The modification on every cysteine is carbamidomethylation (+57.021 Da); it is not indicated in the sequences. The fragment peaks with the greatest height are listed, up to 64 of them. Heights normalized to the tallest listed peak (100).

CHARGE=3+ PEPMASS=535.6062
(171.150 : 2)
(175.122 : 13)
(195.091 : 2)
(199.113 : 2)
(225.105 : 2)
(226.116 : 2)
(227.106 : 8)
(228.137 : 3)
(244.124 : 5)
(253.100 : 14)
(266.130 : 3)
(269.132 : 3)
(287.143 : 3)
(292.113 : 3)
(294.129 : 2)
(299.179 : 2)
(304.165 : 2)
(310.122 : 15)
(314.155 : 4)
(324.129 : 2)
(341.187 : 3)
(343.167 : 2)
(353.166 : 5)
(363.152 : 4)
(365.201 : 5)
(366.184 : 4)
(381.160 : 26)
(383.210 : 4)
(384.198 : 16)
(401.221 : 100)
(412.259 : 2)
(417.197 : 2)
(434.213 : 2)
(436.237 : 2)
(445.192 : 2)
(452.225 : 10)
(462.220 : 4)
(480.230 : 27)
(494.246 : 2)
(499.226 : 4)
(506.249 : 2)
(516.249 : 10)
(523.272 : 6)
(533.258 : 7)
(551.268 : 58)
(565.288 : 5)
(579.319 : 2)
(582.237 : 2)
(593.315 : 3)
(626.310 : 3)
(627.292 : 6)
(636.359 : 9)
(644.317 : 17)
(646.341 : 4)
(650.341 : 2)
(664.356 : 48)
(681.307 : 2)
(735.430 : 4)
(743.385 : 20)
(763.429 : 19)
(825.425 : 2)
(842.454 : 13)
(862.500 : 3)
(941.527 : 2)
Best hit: DHGAVALVVVQDPER (very strong)
Explained intensity: 88%
Bond coverage: 13 of 14
Peaks accounted for: 175.122 = y1, 195.091 = internal HG, 199.113 = internal PE-CO, 225.105 = a2, 227.106 = internal PE, 228.137 = internal VQ, 253.100 = b2, 266.130 = internal HGA, 287.143 = y2-NH3, 292.113 = b3-H2O, 299.179 = internal GAVA, 304.165 = y2, 310.122 = b3, 343.167 = internal VQD, 353.166 = a4, 363.152 = b4-H2O, 365.201 = internal HGAV, 381.160 = b4, 383.210 = y3-H2O, 384.198 = y3-NH3, 401.221 = y3, 462.220 = b5-H2O, 480.230 = b5, 499.226 = y4-NH3, 516.249 = y4, 523.272 = a6, 533.258 = b6-H2O, 551.268 = b6, 626.310 = y5-H2O, 627.292 = y5-NH3, 636.359 = a7, 644.317 = y5, 646.341 = b7-H2O, 664.356 = b7, 735.430 = a8, 743.385 = y6, 763.429 = b8, 825.425 = y7-NH3, 842.454 = y7, 862.500 = b9, 941.527 = y8

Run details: Taxon: Sparus aurata. Experimental condition: material: liver (pool of three fish); time: t0 (start, 18 °C); medium: experimental feed formulation; setting: recirculating aquaculture system tanks; extract: urea/thiourea/CHAPS protein extract, filter-aided tryptic digest. The digest was prepared with trypsin. Data acquired on Q-Tof Ultima.